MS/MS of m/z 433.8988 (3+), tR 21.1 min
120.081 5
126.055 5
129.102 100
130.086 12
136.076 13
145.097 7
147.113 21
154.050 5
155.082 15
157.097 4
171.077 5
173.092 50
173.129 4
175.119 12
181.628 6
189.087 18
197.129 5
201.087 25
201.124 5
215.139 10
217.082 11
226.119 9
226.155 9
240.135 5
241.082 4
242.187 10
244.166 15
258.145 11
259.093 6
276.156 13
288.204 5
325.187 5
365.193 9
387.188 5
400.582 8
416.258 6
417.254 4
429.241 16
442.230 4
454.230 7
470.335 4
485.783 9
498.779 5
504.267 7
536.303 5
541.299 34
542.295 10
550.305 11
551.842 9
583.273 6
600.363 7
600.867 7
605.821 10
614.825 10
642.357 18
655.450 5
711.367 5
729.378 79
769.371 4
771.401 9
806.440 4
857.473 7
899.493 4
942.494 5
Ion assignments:
| m/z | ion |
|---|---|
| 147.113 | y1 +K |
| 276.156 | y2 +E |
| 504.267 | y4 +VE |
| 729.378 | y6 +PQ |
| 365.193 | y6++ |
| 857.473 | y7 +K |
| 429.241 | y7++ |
| 485.783 | y8++ +L |
| 550.305 | y9++ +E |
| 614.825 | y10++ +E |
| 201.087 | b2 +AE |
| 129.102 | y1-H2O |
| 130.086 | y1-NH3 |
| 258.145 | y2-H2O |
| 387.188 | y3-H2O |
| 711.367 | y6-H2O |
| 541.299 | y9-H2O++ |
| 605.821 | y10-H2O++ |
| 173.092 | a2 |
| 226.119 | int. PQ |
| 226.155 | int. KP |
| 241.082 | int. EE-H2O |
| 242.187 | int. LK |
| 259.093 | int. EE |
| 325.187 | int. PQV |
| 454.230 | int. PQVE |
| 583.273 | int. PQVEE |
Best match: AEELKPQVEEK
Reliability: 99%
Precursor error: +2.1 ppm | Cleavages seen: 8 of 10 | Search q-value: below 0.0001 | Order not shown by the fragments: P6-Q7, V8-E9

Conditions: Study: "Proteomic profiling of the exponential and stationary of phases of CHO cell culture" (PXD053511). The sample was prepared from Cricetulus griseus. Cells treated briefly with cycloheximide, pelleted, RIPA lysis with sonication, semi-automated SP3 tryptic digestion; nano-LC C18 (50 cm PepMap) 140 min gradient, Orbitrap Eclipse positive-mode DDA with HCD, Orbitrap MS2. Recorded for this sample: strain: CHO-K1GS (non-antibody producing); material: cell pellet; medium: CD FortiCHO with 4 mM L-glutamine; treatment: cycloheximide before harvest; dose: 100 µg/ml for 5 min; time: 96 h (exponential phase). Digestion of the proteins employed trypsin. Acquired on Orbitrap Eclipse with HCD.